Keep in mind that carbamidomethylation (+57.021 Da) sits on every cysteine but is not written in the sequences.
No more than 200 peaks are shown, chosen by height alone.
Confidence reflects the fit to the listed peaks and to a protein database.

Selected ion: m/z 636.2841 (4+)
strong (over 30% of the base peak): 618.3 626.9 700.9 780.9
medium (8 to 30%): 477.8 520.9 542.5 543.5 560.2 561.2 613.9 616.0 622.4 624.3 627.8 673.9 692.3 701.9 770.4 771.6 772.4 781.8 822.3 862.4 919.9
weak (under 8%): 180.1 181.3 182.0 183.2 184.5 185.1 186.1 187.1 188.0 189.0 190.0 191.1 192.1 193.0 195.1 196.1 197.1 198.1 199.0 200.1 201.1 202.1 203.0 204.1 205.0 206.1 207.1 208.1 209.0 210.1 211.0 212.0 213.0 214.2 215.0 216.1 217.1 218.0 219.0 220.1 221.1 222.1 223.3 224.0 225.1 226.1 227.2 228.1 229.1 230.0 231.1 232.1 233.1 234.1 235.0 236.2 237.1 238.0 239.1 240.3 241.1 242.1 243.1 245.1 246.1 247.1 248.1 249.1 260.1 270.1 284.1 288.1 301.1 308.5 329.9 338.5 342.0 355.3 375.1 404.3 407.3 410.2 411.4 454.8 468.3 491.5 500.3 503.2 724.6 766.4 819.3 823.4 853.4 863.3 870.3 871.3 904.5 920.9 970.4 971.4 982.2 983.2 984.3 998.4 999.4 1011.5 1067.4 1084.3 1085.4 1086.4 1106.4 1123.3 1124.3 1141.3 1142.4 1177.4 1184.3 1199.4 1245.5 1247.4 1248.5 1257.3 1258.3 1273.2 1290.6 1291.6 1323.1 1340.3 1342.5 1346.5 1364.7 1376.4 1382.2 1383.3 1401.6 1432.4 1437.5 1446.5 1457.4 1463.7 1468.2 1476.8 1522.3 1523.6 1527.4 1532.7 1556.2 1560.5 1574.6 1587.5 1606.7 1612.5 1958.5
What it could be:
1) PK(+8)FYCDYCDTYLTHDSPSVR(+10) 99%
Cleavages seen: 9 of 19
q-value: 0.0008
From protein: U1 small nuclear ribonucleoprotein C (SNRPC, P09234)
Location: 2-21
Assignments:
ion	m/z
y2	284.1
y7^2	404.3
b6^2	410.2
y8^2	454.8
y4	468.3
y13^3	520.9
y15^3	613.9
y12^2	700.9
y18^3	770.4
y13^2	780.9
b6	819.3
y14-H2O^2	853.4
y14^2	862.4
y15^2	919.9
b7	982.2

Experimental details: The sample comes from Homo sapiens. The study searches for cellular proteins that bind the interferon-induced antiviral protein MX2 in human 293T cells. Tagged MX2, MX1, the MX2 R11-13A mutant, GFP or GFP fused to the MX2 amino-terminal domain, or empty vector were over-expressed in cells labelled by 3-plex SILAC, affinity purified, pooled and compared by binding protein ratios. Recorded for this sample: strain: 293T; material: cell lysate; extract: streptavidin affinity purification. Peptides were produced with trypsin as the protease. Mass spectrometer used: LTQ Orbitrap Velos. Fragment m/z values are accurate only to about 0.5.